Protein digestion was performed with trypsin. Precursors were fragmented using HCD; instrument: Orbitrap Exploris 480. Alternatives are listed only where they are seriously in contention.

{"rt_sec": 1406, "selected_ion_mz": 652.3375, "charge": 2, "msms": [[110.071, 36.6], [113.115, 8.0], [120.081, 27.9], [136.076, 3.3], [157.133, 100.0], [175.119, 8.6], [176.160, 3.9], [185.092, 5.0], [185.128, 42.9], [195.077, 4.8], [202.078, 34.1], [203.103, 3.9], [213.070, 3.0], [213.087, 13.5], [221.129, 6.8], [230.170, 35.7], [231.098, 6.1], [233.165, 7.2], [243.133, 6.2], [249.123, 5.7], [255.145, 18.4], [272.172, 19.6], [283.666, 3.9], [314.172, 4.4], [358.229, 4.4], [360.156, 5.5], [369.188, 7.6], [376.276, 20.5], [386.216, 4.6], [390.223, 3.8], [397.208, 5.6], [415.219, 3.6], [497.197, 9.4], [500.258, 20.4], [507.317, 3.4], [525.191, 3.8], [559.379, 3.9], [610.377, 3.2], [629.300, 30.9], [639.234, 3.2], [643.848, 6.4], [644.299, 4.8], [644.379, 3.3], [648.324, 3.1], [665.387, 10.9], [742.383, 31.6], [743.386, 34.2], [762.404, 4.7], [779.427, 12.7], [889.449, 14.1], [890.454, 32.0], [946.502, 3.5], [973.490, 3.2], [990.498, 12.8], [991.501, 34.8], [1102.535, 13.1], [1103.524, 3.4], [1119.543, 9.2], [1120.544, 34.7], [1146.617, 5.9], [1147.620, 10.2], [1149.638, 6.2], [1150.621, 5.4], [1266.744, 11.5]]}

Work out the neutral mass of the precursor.
1302.660 Da = 2 × (m/z − 1.00728).

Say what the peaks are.
175.119 is y1, 272.172 is y2, 386.216 is y3, 500.258 is y4, 629.300 is y5, 742.383 is y6, 889.449 is y7, 990.498 is y8, 1119.543 is y9, 185.128 is b2, 314.172 is b3, 415.219 is b4, 255.145 is y2-NH3, 369.188 is y3-NH3, 397.208 is b4-H2O, 157.133 is a2, 203.103 is internal ET-CO, 213.087 is internal ET-H2O, 221.129 is internal TF-CO, 231.098 is internal ET, 243.133 is internal IE, 249.123 is internal TF, 120.081 is imm(F)

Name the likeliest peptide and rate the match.
1) AIETFIENNPR	99%

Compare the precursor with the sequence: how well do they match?
Theoretical m/z = 652.3357, thus error = +2.8 ppm.

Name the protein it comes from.
Uncharacterized protein (AOB46_09975, A0A0N1KTA8, Chryseobacterium indologenes), residues 644 to 654 (not unique: other genes encoding it, 2).

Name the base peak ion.
It is a2 at m/z 157.133: the first 2 residues (AI), charge 1+, minus CO.